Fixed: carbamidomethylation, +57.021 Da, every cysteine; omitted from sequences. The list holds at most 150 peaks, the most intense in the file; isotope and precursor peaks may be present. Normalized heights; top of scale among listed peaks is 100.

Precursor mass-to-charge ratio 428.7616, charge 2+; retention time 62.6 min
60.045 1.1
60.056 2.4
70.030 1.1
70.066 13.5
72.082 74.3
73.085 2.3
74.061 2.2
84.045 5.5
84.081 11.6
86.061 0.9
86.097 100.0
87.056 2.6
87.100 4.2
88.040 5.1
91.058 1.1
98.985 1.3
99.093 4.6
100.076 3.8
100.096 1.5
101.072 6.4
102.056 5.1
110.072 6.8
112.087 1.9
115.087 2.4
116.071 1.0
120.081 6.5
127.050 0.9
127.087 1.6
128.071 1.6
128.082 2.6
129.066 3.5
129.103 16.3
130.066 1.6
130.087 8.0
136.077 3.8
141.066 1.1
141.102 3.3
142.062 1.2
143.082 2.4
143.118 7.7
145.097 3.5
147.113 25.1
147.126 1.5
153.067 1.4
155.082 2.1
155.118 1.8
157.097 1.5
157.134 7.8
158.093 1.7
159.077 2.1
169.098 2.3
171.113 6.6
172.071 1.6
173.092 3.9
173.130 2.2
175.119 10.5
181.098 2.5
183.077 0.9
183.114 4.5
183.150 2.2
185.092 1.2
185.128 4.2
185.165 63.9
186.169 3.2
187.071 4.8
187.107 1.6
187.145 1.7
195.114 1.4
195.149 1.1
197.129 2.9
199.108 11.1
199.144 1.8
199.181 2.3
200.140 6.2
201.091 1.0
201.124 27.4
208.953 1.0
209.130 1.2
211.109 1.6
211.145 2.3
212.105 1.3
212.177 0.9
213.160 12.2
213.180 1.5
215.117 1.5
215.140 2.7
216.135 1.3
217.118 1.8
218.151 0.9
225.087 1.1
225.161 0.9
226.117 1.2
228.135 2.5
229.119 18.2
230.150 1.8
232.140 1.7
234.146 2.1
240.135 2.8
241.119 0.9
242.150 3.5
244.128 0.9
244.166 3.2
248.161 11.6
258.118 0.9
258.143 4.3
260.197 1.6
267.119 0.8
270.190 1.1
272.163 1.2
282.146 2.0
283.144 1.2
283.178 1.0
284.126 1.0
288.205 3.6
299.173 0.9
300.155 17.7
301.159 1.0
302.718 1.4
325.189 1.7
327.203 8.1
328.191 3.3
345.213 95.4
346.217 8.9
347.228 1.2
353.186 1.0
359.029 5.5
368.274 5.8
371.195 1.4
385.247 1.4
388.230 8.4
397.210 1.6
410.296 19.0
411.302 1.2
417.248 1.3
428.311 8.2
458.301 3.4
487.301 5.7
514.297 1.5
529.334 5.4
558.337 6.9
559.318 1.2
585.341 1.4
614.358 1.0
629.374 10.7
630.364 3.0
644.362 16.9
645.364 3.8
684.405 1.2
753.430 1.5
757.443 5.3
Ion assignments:
y1 +K 147.113
y2 +T 248.161
y3 +P 345.213
y4 +I 458.301
y5 +A 529.334
y6 +D 644.362
y7 +L 757.443
b2 +VL 213.160
b3 +D 328.191
y1-H2O 129.103
y1-NH3 130.087
y2-H2O 230.150
y3-H2O 327.203
b2-H2O 195.149
a2 185.165
internal AI-CO 157.134
internal DA-CO 159.077
internal PT-CO 171.113
internal PT-H2O 181.098
internal IP-CO 183.150
internal AI 185.128
internal DA 187.071
internal PT 199.108
internal IP 211.145
internal DAIP 397.210
Imm-P 70.066
Imm-V 72.082
Imm-T 74.061
Imm-K-NH3 84.081
Imm-L/I 86.097
Imm-D 88.040
Imm-V M+1 73.085
Imm-L/I M+1 87.100
a2 M+1 186.169
y3 M+1 346.217
y6 M+1 645.364
Possible identities:
- VLDAIPTK (near certain)
Formula: C39H69N9O12
Calculated monoisotopic mass: 855.5066 Da
Mass error: +2.4 ppm
Bonds covered: 7 of 7
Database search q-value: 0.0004
Protein: Putative 1-acyl-sn-glycerol-3-phosphate acyltransferase acl-2 (acl-2, Q22267)
Location: 228-235
Organism: Caenorhabditis elegans
Residues whose order the peaks leave open: none
Probably mixed in: DLAAVGVGR/2 at m/z 429.25, with y1 175.119, b2 229.119, y2 232.140, b3 300.155, b4 371.195, y4 388.230, y5 487.301, y6 558.337, y7 629.374

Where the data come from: The study covers Caenorhabditis elegans and Homo sapiens. Digestion protease: trypsin. Acquisition details: instrument Q Exactive HF, fragmentation HCD.